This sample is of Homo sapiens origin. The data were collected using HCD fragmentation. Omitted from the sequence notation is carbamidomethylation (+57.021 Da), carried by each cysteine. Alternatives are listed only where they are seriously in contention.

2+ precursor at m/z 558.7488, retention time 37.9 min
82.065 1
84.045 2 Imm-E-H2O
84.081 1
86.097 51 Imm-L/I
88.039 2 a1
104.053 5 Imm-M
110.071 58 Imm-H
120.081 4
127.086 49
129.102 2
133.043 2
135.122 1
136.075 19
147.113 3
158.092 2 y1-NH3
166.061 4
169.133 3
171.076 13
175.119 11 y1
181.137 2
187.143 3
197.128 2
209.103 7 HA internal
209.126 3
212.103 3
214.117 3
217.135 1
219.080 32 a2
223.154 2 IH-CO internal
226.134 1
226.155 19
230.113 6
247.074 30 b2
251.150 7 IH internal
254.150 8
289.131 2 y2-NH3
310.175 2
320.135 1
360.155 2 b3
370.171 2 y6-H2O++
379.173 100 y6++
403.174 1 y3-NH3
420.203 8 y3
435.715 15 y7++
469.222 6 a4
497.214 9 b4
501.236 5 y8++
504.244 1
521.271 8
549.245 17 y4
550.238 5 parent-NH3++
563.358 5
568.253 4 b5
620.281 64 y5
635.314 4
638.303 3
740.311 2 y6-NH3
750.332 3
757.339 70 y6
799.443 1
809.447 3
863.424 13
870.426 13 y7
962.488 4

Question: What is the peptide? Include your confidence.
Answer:
1) DMIHAENMR (confident)

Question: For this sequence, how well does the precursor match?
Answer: Referenced to the computed m/z of 558.7499, the error is -1.9 ppm.

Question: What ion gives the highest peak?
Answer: The ion y6++ accounts for m/z 379.173: the last 6 residues (HAENMR), charge 2+.

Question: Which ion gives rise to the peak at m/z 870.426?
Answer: mz=870.426; ion=y7; description=the last 7 residues (IHAENMR), charge 1+

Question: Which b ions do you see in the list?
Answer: b2, b3, b4 and b5.